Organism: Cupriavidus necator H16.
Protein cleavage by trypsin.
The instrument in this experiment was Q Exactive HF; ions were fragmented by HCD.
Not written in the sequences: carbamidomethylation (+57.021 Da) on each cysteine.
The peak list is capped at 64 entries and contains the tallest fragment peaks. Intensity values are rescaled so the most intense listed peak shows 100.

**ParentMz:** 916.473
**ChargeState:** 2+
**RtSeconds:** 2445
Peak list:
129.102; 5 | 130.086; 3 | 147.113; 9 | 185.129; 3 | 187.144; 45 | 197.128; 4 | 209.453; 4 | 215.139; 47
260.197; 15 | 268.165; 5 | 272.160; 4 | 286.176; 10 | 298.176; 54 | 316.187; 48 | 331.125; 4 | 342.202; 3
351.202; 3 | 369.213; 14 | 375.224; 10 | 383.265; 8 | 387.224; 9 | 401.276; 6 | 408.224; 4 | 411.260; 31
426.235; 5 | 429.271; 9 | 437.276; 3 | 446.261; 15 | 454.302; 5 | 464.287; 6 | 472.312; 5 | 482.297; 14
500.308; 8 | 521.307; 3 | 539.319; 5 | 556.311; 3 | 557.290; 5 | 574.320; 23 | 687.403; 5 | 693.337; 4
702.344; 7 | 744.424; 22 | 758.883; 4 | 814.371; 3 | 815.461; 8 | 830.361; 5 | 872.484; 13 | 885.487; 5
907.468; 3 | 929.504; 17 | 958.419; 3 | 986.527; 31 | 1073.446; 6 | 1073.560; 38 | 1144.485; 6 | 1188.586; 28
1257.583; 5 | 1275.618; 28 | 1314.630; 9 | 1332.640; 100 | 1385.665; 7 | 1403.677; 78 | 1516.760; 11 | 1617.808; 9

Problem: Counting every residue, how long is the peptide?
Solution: It has 20 residues.

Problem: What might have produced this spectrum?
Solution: TLTIAGSDSGGGAGIQADLK
Estimated confidence: very strong

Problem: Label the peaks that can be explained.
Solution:
- 147.11: y1
- 260.20: y2
- 375.22: y3
- 446.26: y4
- 574.32: y5
- 687.40: y6
- 744.42: y7
- 815.46: y8
- 872.48: y9
- 929.50: y10
- 986.53: y11
- 1073.56: y12
- 1188.59: y13
- 1275.62: y14
- 1332.64: y15
- 1403.68: y16
- 702.34: y16^2+
- 1516.76: y17
- 758.88: y17^2+
- 1617.81: y18
- 215.14: b2
- 316.19: b3
- 429.27: b4
- 500.31: b5
- 129.10: y1-H2O
- 130.09: y1-NH3
- 556.31: y5-H2O
- 557.29: y5-NH3
- 1314.63: y15-H2O
- 1385.67: y16-H2O
- 693.34: y16-H2O^2+
- 197.13: b2-H2O
- 298.18: b3-H2O
- 411.26: b4-H2O
- 482.30: b5-H2O
- 539.32: b6-H2O
- 187.14: a2
- 401.28: a4
- 472.31: a5
- 907.47: precursor-H2O^2+
- 185.13: int. IA
- 268.17: int. TIA-H2O
- 286.18: int. TIA
- 331.13: int. AGSD

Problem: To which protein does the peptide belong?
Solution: hydroxymethylpyrimidine kinase (thiD, Q0KF26), residues 23 to 42.

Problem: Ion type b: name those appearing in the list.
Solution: b2, b3, b4 and b5.